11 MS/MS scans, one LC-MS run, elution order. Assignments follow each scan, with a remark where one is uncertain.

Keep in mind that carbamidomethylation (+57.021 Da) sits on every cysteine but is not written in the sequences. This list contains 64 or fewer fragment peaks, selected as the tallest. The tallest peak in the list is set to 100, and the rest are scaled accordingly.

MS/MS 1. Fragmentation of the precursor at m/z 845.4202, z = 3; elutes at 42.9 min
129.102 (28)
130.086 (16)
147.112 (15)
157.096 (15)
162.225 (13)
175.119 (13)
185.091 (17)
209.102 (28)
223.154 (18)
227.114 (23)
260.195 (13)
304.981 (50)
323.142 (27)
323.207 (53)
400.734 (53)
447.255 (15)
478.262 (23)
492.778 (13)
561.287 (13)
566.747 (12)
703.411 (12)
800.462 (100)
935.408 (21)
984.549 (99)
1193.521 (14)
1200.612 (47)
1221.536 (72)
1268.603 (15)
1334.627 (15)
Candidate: SRPYSAGTN[Deamidated]GTGAISEPSPPKPSFK, likely, 80%
Fragment matches:
147.112 → y1
478.262 → y4
703.411 → y6
800.462 → y7
400.734 → y7^2
984.549 → y9
492.778 → y9^2
1200.612 → y11
935.408 → b9
1221.536 → b13
1334.627 → b14
129.102 → y1-H2O
130.086 → y1-NH3
227.114 → b2-NH3
566.747 → b12-H2O^2
157.096 → int(PS-CO)
185.091 → int(PS)
323.207 → int(PPK)

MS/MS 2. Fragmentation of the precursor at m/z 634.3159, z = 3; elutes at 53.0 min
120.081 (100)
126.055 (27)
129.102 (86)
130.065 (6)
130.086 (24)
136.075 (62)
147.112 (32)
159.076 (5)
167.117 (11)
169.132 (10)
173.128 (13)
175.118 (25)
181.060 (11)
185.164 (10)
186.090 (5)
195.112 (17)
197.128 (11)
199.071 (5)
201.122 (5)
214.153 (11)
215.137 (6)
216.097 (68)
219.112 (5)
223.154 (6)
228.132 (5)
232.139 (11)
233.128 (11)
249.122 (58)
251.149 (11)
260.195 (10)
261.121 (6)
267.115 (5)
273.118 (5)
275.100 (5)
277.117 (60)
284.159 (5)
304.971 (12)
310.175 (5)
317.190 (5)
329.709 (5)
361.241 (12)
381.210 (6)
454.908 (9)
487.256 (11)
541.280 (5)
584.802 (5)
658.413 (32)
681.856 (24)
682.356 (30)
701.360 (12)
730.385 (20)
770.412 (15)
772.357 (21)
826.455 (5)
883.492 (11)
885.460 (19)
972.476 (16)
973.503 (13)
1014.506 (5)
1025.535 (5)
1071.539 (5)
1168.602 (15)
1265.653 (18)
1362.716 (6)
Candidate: FEYPPPPVSLGSSSHAAR via the M+2 peak, confident, 99%
Modified residues: none
Stretches of unproven order: F1-E2, G11-S13, S14-H15
Fragment matches:
175.118 → y1
317.190 → y3
541.280 → y5
772.357 → y8
885.460 → y9
972.476 → y10
1071.539 → y11
1168.602 → y12
584.802 → y12^2
1265.653 → y13
1362.716 → y14
681.856 → y14^2
730.385 → y15^2
487.256 → y15^3
277.117 → b2
1014.506 → b9
219.112 → y4-NH3^2
249.122 → a2
167.117 → int(PP-CO)
169.132 → int(PV-CO)
173.128 → int(SL-CO)
195.112 → int(PP)
197.128 → int(PV)
201.122 → int(SL)
233.128 → int(YP-CO)
261.121 → int(YP)
284.159 → int(PVS)
381.210 → int(PPVS)
120.081 → imm. F
136.075 → imm. Y
682.356 → y14^2 M+1

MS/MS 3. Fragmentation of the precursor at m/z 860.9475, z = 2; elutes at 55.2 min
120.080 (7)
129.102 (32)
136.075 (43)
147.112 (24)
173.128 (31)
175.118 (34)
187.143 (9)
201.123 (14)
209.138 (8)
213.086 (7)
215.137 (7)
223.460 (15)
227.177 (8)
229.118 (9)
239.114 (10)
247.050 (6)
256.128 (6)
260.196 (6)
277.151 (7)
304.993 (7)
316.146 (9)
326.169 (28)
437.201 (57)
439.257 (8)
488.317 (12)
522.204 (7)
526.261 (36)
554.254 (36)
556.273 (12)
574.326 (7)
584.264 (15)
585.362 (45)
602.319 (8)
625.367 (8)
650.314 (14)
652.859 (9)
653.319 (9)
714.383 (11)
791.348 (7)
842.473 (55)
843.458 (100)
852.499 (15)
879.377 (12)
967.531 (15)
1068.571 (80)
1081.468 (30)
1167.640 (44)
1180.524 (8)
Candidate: SLDTHVTN[Deamidated]NLHSIIR, confident, 98%
Modified residues: deamidation on N8
Stretches of unproven order: S1-L2, N9-L10, S12-I14
Fragment matches:
175.118 → y1
488.317 → y4
625.367 → y5
852.499 → y7
967.531 → y8
1068.571 → y9
1167.640 → y10
652.859 → y11^2
201.123 → b2
316.146 → b3
554.254 → b5
653.319 → b6
173.128 → a2
526.261 → a5

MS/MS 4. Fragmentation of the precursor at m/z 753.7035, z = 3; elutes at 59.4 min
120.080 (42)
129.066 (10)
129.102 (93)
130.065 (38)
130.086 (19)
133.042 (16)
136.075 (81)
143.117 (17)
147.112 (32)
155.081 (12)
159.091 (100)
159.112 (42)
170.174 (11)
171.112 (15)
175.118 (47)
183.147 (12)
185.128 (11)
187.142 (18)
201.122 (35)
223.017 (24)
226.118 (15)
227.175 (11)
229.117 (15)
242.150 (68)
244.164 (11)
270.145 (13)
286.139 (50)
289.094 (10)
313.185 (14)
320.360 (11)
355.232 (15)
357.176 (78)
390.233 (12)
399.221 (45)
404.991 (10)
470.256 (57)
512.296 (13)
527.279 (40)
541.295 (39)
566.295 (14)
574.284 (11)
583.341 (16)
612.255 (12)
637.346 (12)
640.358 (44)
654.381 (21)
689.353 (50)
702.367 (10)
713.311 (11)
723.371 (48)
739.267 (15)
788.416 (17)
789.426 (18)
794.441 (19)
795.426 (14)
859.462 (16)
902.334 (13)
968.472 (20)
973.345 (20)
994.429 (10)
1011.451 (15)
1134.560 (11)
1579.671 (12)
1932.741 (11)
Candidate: APSGPGVWGDSISSTAVNNAAATK via the M+1 peak, probable, 90%
Modified residues: none
Stretches of unproven order: A1-V7, W8-S11, S13-T15, N18-A20, A21-T23
Fragment matches:
147.112 → y1
390.233 → y4
689.353 → y7
788.416 → y8
859.462 → y9
1134.560 → y12
566.295 → b7
1011.451 → b11
129.102 → y1-H2O
130.086 → y1-NH3
159.091 → imm. W
789.426 → y8 M+1

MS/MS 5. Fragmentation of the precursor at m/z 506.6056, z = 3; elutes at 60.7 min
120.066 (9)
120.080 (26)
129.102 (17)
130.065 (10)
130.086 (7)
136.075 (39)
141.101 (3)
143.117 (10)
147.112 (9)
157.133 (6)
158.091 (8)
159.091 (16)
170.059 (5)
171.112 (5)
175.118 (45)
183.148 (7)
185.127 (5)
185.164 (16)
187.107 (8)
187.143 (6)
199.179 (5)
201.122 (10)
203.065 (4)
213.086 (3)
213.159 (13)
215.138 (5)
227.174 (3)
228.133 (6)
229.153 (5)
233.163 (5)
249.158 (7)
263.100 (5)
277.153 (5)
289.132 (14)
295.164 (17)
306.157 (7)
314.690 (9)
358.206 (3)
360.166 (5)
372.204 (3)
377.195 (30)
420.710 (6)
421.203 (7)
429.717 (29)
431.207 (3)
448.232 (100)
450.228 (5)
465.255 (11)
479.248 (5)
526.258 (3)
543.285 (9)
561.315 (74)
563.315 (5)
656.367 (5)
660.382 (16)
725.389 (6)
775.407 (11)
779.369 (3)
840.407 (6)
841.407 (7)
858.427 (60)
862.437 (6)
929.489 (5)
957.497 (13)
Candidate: KREELSN[Deamidated]VLAAMR, confident, 99%
Modified residues: deamidation on N7
Stretches of unproven order: K1-E4
Fragment matches:
175.118 → y1
306.157 → y2
377.195 → y3
448.232 → y4
561.315 → y5
660.382 → y6
775.407 → y7
862.437 → y8
543.285 → b4
656.367 → b5
372.204 → b6^2
858.427 → b7
429.717 → b7^2
957.497 → b8
479.248 → b8^2
158.091 → y1-NH3
289.132 → y2-NH3
360.166 → y3-NH3
431.207 → y4-NH3
526.258 → b4-NH3
725.389 → b6-H2O
841.407 → b7-NH3
420.710 → b7-H2O^2
421.203 → b7-NH3^2
157.133 → int(LA-CO)
185.127 → int(LA)
185.164 → int(VL-CO)
201.122 → int(LS)
203.065 → int(SN[Deamidated])
213.159 → int(VL)

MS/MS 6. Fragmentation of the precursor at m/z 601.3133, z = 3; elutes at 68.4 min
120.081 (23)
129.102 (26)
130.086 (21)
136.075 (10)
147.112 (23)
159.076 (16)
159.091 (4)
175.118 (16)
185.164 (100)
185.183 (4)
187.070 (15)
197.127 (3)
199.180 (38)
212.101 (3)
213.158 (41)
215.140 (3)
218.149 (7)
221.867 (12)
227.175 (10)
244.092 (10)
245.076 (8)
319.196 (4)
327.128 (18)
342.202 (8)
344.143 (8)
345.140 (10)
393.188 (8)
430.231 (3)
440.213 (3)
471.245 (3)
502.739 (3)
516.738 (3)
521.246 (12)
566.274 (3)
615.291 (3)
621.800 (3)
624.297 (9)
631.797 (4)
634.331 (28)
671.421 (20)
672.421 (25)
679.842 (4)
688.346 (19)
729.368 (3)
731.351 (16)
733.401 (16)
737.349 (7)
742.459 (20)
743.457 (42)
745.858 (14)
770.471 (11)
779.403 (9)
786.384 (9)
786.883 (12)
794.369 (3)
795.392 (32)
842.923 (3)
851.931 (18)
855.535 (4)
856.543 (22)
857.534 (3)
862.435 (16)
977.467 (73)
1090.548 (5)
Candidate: VLVDINNPEPLIQTAK with a calcium ion in place of two protons (+37.947 Da) (unlocalised), probable, 90%
Fragment matches:
147.112 → y1
218.149 → y2
319.196 → y3
770.471 → y7
631.797 → y11^2
688.346 → y12^2
745.858 → y13^2
795.392 → y14^2
851.931 → y15^2
213.158 → b2
129.102 → y1-H2O
130.086 → y1-NH3
430.231 → y4-NH3
566.274 → y10-NH3^2
737.349 → y13-NH3^2
786.384 → y14-H2O^2
786.883 → y14-NH3^2
842.923 → y15-H2O^2
185.164 → a2

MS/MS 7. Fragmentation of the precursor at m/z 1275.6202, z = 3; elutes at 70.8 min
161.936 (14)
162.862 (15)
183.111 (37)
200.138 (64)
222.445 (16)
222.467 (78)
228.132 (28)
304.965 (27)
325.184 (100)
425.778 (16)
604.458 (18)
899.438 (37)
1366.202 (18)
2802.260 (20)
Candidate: QVPLN[Deamidated]PDLNQTKPGNFPSLAVSSNEFEPSNSHMVK via the M+1 peak, unlikely, 15%; QVPLNPDLNQTKPGNFPSLAVSSN[Deamidated]EFEPSNSHMVK via the M+1 peak, unlikely, 15%; QVPLNPDLNQTKPGN[Deamidated]FPSLAVSSNEFEPSNSHMVK via the M+1 peak, unlikely, 10%; QVPLNPDLN[Deamidated]QTKPGNFPSLAVSSNEFEPSNSHMVK via the M+1 peak, unlikely, 10%
Fragment matches, assuming the first:
899.438 → y8
228.132 → b2
325.184 → b3
200.138 → a2

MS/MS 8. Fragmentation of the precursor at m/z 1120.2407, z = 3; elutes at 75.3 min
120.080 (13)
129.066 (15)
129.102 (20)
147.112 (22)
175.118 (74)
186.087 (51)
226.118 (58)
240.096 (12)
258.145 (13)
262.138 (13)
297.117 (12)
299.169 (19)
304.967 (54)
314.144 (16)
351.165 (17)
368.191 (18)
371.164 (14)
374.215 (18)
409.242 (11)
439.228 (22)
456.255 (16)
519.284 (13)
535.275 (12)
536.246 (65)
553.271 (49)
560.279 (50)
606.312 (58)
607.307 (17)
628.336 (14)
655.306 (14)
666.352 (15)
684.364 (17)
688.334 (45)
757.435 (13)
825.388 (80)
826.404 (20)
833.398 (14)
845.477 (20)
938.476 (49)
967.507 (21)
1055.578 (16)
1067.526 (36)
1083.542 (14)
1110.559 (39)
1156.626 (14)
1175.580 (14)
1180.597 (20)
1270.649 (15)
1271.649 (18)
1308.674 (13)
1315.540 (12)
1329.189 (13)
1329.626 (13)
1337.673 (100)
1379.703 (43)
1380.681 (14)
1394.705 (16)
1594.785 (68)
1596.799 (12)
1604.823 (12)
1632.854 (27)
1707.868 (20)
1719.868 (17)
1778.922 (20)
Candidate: GQQGLSLPQVNTDQLALSQAQLEIHQGEAQR via the M+1 peak, confident, 99%
Modified residues: none
Stretches of unproven order: G1-Q2, L5-L7, P8-V10, N11-L15, S18-Q19, G27-E28, A29-Q30
Fragment matches:
175.118 → y1
374.215 → y3
560.279 → y5
688.334 → y6
825.388 → y7
938.476 → y8
1067.526 → y9
1180.597 → y10
1308.674 → y11
1379.703 → y12
1594.785 → y14
1707.868 → y15
1778.922 → y16
1175.580 → y21^2
1337.673 → y24^2
186.087 → b2
314.144 → b3
371.164 → b4
684.364 → b7
1329.189 → y24-NH3^2
297.117 → b3-NH3
553.271 → b6-H2O
666.352 → b7-H2O
1632.854 → b16-H2O
226.118 → int(PQ)
258.145 → int(GLS)
299.169 → int(QGL)
439.228 → int(PQVN)
655.306 → int(PQVNTD)

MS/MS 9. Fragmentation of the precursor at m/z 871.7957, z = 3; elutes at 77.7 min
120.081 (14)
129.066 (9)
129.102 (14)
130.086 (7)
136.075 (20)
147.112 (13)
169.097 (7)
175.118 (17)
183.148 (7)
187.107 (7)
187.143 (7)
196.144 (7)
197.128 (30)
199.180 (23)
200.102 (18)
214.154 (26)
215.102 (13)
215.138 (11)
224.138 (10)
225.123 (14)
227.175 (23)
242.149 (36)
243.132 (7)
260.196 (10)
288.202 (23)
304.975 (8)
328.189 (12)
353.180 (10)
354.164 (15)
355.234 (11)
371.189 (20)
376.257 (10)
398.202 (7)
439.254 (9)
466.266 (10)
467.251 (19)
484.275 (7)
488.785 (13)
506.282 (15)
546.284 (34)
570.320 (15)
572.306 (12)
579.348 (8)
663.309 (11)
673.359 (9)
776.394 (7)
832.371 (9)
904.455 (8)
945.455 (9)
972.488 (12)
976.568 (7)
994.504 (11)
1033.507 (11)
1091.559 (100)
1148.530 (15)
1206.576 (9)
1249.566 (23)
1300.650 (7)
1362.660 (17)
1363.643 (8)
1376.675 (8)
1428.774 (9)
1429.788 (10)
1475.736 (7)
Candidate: QLEILQLAQAQGLDPPSHHFELK via the M+1 peak, probable, 90%
Modified residues: none
Stretches of unproven order: Q1-L2, L5-Q11, G12-L13, P16-H18, H19-E21
Fragment matches:
147.112 → y1
260.196 → y2
673.359 → y5
994.504 → y8
1091.559 → y9
546.284 → y9^2
1206.576 → y10
1376.675 → y12
242.149 → b2
371.189 → b3
484.275 → b4
129.102 → y1-H2O
130.086 → y1-NH3
224.138 → b2-H2O
225.123 → b2-NH3
353.180 → b3-H2O
354.164 → b3-NH3
466.266 → b4-H2O
467.251 → b4-NH3
579.348 → b5-H2O
214.154 → a2
199.180 → int(IL-CO)
200.102 → int(AQ)
215.138 → int(LE-CO)
227.175 → int(IL)
243.132 → int(LE)
355.234 → int(ILQ)
120.081 → imm. F

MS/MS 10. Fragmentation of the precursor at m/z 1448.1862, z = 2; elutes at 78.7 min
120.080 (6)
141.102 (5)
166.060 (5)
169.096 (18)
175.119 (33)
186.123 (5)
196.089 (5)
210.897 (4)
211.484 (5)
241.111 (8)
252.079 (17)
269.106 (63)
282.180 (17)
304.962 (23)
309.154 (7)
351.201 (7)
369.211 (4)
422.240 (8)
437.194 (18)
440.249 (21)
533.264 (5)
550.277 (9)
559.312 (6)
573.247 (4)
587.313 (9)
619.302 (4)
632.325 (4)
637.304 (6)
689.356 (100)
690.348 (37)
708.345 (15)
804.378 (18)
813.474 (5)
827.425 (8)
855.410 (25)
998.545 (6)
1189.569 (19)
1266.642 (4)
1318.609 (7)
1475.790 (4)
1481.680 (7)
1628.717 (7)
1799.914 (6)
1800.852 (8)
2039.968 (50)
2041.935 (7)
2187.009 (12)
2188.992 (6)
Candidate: MHPALSAFPSNIFYEGSLQN[Deamidated]GVTAADR via the M+1 peak, probable, 90%
Modified residues: deamidation on N20
Stretches of unproven order: M1-H2, P3-A4, P9-I12, G16-Q19, T23-D26
Fragment matches:
175.119 → y1
533.264 → y5
632.325 → y6
689.356 → y7
804.378 → y8
1189.569 → y12
1318.609 → y13
1481.680 → y14
1628.717 → y15
2039.968 → y19
2187.009 → y20
269.106 → b2
437.194 → b4
550.277 → b5
637.304 → b6
708.345 → b7
855.410 → b8
1266.642 → b12
619.302 → b6-H2O
690.348 → b7-H2O
2188.992 → b20-NH3
241.111 → a2
141.102 → int(PA-CO)
169.096 → int(PA)
282.180 → int(PAL)
369.211 → int(PALS)
440.249 → int(PALSA)
587.313 → int(PALSAF)
120.080 → imm. F

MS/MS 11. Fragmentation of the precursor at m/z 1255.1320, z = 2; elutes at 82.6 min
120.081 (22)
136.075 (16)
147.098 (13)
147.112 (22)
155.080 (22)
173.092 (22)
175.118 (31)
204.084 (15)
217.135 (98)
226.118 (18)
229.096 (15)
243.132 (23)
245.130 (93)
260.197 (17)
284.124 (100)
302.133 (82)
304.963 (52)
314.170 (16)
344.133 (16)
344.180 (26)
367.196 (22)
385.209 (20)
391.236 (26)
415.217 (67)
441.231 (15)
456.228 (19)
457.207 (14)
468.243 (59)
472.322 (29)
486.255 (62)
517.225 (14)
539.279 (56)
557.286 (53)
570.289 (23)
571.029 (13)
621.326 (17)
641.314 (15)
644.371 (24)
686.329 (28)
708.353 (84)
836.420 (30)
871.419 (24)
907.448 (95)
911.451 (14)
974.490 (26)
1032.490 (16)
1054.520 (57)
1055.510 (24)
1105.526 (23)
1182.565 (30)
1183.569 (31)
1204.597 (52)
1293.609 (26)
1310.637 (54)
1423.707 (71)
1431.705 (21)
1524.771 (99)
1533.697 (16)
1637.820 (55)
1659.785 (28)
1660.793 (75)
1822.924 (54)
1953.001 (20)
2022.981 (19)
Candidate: ATELAAEGQLTLQQFAQSTEMLK via the M+1 peak, confident, 99%
Modified residues: none
Stretches of unproven order: A1-T2, G8-Q9, T19-E20
Fragment matches:
147.112 → y1
260.197 → y2
391.236 → y3
621.326 → y5
708.353 → y6
836.420 → y7
907.448 → y8
1054.520 → y9
1182.565 → y10
1310.637 → y11
1423.707 → y12
1524.771 → y13
1822.924 → y16
2022.981 → y18
173.092 → b2
302.133 → b3
415.217 → b4
486.255 → b5
557.286 → b6
686.329 → b7
871.419 → b9
1293.609 → y11-NH3
155.080 → b2-H2O
284.124 → b3-H2O
468.243 → b5-H2O
539.279 → b6-H2O
217.135 → int(ML-CO)
243.132 → int(EL)
245.130 → int(ML)
314.170 → int(ELA)
344.180 → int(TEL)
385.209 → int(ELAA)
120.081 → imm. F
1183.569 → y10 M+1

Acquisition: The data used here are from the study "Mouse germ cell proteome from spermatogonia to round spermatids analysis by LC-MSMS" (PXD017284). Organism: Mus musculus. Proteomic profiling of mouse male germ cells isolated at nine sub-stages of spermatogenesis, from spermatogonia through meiosis to round spermatids. Each sample's peptides were split into five high-pH fractions and each fraction was analysed three times. Conditions of this sample: material: male germ cells; fraction: fraction 3. Enzymatic digestion was performed using trypsin. Spectra were recorded on Q Exactive HF using HCD fragmentation.